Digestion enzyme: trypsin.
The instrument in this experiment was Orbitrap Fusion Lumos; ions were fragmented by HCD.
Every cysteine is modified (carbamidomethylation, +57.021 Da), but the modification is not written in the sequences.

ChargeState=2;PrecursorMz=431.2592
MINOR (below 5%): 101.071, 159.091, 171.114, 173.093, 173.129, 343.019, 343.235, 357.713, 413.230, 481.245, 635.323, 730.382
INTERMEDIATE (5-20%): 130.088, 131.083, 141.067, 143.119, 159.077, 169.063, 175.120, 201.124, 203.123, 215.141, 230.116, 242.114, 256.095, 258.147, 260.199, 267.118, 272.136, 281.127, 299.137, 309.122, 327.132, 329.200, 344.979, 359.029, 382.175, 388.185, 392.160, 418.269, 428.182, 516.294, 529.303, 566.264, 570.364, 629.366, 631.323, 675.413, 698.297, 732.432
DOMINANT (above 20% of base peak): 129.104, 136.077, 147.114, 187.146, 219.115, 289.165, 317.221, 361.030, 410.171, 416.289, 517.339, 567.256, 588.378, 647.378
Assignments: y1 +K = 147.114, y2 +I = 260.199, y3 +G = 317.221, y4 +T = 418.269, y6 +TQ = 647.378, b2 +TI = 215.141, y1-H2O = 129.104, y1-NH3 = 130.088, y4-NH3(2+) = 201.124, y5-NH3 = 529.303, y6-H2O = 629.366, a2 = 187.146, TQTG internal = 388.185, Q immonium = 101.071
Rank 1: TITQTGIK, probability 0.98
Modifications: none | Theoretical neutral mass: 860.4967 Da | Error: +8.2 ppm | Explained intensity: 38% | Cleavages seen: 5 of 7 | Precursor neutral mass: 860.504 Da | Order not fixed by the main ion series: T1-I2, T3-Q4